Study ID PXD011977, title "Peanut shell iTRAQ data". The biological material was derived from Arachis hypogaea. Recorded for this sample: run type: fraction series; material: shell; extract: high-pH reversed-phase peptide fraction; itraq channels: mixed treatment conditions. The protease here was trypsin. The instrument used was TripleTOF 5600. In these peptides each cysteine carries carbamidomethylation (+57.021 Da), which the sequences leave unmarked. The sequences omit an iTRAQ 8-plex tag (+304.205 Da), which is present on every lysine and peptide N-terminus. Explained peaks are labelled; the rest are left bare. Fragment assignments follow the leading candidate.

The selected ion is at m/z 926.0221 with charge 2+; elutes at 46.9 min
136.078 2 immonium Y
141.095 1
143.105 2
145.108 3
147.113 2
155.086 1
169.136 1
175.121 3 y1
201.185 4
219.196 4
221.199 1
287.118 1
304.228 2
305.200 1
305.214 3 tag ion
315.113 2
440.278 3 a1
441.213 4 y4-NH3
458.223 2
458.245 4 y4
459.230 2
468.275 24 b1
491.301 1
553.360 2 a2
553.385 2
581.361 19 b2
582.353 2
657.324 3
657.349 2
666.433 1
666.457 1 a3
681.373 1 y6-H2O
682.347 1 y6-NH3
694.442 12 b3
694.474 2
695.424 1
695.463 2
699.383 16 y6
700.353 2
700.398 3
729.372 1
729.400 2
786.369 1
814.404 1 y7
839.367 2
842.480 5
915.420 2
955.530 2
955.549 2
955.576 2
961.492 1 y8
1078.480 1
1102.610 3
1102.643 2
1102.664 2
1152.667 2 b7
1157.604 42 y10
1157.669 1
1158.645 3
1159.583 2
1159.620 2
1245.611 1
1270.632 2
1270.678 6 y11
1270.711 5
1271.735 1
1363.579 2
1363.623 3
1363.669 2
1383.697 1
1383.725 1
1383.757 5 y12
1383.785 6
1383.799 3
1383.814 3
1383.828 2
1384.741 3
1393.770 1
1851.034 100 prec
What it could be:
#1 YIIPVFDQLPGER [almost certain]
Modified residues: only the fixed ones
Molecular formula: C80[13C]7H135N20[15N]O23
Explained intensity: 68%
Bond coverage: 8 of 12
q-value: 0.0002
Order not shown by the fragments: P4-V5, Q8-L9, P10-E12